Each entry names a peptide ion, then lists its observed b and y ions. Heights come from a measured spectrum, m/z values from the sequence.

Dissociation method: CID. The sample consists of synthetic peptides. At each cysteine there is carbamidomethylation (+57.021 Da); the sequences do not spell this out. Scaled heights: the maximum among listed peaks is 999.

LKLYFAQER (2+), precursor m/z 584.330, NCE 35
[175.119]=9 (y1)
[242.186]=181 (b2)
[252.132]=17 (y4^2)
[304.162]=16 (y2)
[325.666]=1 (y5^2)
[355.270]=142 (b3)
[432.220]=49 (y3)
[463.740]=4 (y7^2)
[503.257]=150 (y4)
[518.334]=90 (b4)
[527.788]=247 (y8^2)
[650.326]=309 (y5)
[665.402]=61 (b5)
[736.439]=35 (b6)
[813.389]=572 (y6)
[864.498]=14 (b7)
[926.473]=999 (y7)
[993.540]=28 (b8)
[1054.568]=2 (y8)

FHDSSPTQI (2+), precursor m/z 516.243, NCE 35
[244.100]=19 (b4^2)
[260.160]=93 (y2)
[285.135]=37 (b2)
[287.616]=20 (b5^2)
[336.143]=12 (b6^2)
[361.208]=27 (y3)
[386.667]=71 (b7^2)
[400.162]=37 (b3)
[450.696]=999 (b8^2)
[458.261]=242 (y4)
[545.293]=29 (y5)
[574.226]=253 (b5)
[671.278]=38 (b6)
[747.352]=14 (y7)
[772.326]=240 (b7)
[884.411]=19 (y8)
[900.385]=230 (b8)

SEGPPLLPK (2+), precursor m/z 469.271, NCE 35
[147.113]=5 (y1)
[217.082]=357 (b2)
[235.670]=1 (y4^2)
[244.166]=123 (y2)
[274.103]=65 (b3)
[284.197]=1 (y5^2)
[332.723]=37 (y6^2)
[357.250]=29 (y3)
[361.234]=104 (y7^2)
[371.156]=6 (b4)
[425.755]=9 (y8^2)
[468.209]=1 (b5)
[567.386]=23 (y5)
[581.293]=20 (b6)
[664.439]=124 (y6)
[694.377]=117 (b7)
[721.461]=999 (y7)
[791.430]=7 (b8)
[850.503]=1 (y8)

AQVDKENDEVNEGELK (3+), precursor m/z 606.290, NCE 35
[195.123]=1 (y3^2)
[200.103]=62 (b2)
[260.197]=17 (y2)
[288.155]=1 (y5^2)
[299.171]=28 (b3)
[336.172]=1 (b6^2)
[345.177]=13 (y6^2)
[389.239]=4 (y3)
[393.193]=5 (b7^2)
[394.711]=20 (y7^2)
[414.198]=7 (b4)
[446.261]=41 (y4)
[450.707]=38 (b8^2)
[459.232]=8 (y8^2)
[515.228]=116 (b9^2)
[516.746]=8 (y9^2)
[542.293]=20 (b5)
[564.762]=67 (b10^2)
[573.767]=9 (y10^2)
[575.304]=38 (y5)
[621.784]=11 (b11^2)
[671.336]=12 (b6)
[686.305]=36 (b12^2)
[689.346]=235 (y6)
[702.336]=20 (y12^2)
[714.815]=8 (b13^2)
[759.850]=244 (y13^2)
[779.337]=42 (b14^2)
[785.379]=11 (b7)
[788.415]=112 (y7)
[809.384]=999 (y14^2)
[835.879]=27 (b15^2)
[873.413]=3 (y15^2)
[900.406]=19 (b8)
[917.457]=23 (y8)
[1029.448]=51 (b9)
[1032.484]=6 (y9)
[1128.517]=12 (b10)
[1146.527]=1 (y10)
[1242.560]=1 (b11)
[1275.570]=1 (y11)
[1371.602]=1 (b12)
[1403.665]=1 (y12)
[1428.624]=1 (b13)